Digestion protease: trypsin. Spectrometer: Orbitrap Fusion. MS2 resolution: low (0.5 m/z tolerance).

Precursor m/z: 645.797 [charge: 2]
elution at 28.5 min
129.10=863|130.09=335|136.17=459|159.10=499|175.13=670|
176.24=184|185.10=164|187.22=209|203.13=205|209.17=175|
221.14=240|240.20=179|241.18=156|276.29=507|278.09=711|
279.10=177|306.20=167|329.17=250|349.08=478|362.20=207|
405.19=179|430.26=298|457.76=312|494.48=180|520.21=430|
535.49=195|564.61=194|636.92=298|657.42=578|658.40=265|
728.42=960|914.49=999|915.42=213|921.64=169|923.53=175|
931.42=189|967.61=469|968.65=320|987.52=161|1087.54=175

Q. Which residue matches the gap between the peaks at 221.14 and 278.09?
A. The interval measures 56.95 and matches glycine (G), residue mass 57.02.

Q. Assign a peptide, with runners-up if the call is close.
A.
- YGGVWAHDETR | 99%

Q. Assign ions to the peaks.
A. y1 (175.13), y2 (276.29), y3 (405.19), y4 (520.21), y5 (657.42), y5++ (329.17), y6 (728.42), y7 (914.49), y7++ (457.76), y10++ (564.61), b2 (221.14), b3 (278.09), b2-H2O (203.13), a9 (987.52), prec-H2O++ (636.92), imm(W) (159.10), y5 M+1 (658.40), y7 M+1 (915.42)